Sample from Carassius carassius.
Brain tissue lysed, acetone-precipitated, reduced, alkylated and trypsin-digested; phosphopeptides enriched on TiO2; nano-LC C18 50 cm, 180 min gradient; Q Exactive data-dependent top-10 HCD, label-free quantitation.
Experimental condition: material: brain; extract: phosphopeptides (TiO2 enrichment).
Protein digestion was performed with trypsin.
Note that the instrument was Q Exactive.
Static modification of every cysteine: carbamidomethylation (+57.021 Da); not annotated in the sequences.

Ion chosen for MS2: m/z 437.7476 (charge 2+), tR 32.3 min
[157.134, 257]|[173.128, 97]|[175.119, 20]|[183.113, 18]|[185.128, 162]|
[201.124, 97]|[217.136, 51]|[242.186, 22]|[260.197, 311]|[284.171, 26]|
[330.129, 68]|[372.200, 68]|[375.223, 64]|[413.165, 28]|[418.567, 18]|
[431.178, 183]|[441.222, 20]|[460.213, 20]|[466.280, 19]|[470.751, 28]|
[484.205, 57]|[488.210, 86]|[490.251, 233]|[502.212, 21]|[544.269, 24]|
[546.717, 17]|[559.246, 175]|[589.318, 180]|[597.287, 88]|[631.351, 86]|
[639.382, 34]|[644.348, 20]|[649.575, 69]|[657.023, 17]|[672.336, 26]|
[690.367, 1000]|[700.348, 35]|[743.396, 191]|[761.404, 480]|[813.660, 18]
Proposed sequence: LATVDDIK
Match confidence: very strong, 99%
Could also be: none
Chemical formula: C38H67N9O14; Precursor mass error: -0.1 ppm; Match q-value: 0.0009; Observed mass: 873.481 Da; Order not fixed by the main ion series: I7-K8
Explained peaks:
[157.134, 257] <a2>|[173.128, 97] <internal-TV-CO>|[175.119, 20] <?>|[183.113, 18] <internal-TV-H2O>|[185.128, 162] <b2>|
[201.124, 97] <internal-TV>|[217.136, 51] <?>|[242.186, 22] <y2-H2O>|[260.197, 311] <y2>|[284.171, 26] <?>|
[330.129, 68] <internal-VDD>|[372.200, 68] <y7-H2O++>|[375.223, 64] <y3>|[413.165, 28] <?>|[418.567, 18] <?>|
[431.178, 183] <internal-TVDD>|[441.222, 20] <?>|[460.213, 20] <?>|[466.280, 19] <?>|[470.751, 28] <?>|
[484.205, 57] <?>|[488.210, 86] <?>|[490.251, 233] <y4>|[502.212, 21] <?>|[544.269, 24] <?>|
[546.717, 17] <?>|[559.246, 175] <?>|[589.318, 180] <y5>|[597.287, 88] <b6-H2O>|[631.351, 86] <?>|
[639.382, 34] <?>|[644.348, 20] <?>|[649.575, 69] <?>|[657.023, 17] <?>|[672.336, 26] <?>|
[690.367, 1000] <y6>|[700.348, 35] <?>|[743.396, 191] <y7-H2O>|[761.404, 480] <y7>|[813.660, 18] <?>